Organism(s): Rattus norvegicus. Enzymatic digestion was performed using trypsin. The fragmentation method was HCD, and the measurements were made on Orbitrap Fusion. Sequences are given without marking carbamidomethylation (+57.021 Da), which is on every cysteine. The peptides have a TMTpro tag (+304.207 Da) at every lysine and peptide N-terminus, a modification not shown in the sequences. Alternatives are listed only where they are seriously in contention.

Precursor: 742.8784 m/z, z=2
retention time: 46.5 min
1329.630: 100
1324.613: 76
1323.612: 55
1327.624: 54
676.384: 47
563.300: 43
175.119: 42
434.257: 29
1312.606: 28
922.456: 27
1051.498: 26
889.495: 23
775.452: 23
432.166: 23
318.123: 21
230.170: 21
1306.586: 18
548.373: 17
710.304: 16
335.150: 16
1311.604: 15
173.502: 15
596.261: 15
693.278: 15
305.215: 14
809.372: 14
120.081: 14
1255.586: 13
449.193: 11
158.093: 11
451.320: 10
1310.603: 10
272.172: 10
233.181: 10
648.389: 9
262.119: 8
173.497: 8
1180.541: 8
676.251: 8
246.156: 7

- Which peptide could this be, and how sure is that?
  EEIVNFNCR [confident]

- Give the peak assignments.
  immonium F = 120.081, y1-NH3 = 158.093, y1 = 175.119, internal-NF = 262.119, tag ion = 305.215, y2-NH3 = 318.123, y2 = 335.150, y3-NH3 = 432.166, b1 = 434.257, y3 = 449.193, b2 = 563.300, y4 = 596.261, a3 = 648.389, b3 = 676.384, y5-NH3 = 693.278, y5 = 710.304, b4 = 775.452, y6 = 809.372, b5 = 889.495, y7 = 922.456, y8 = 1051.498

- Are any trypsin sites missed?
  Zero missed sites.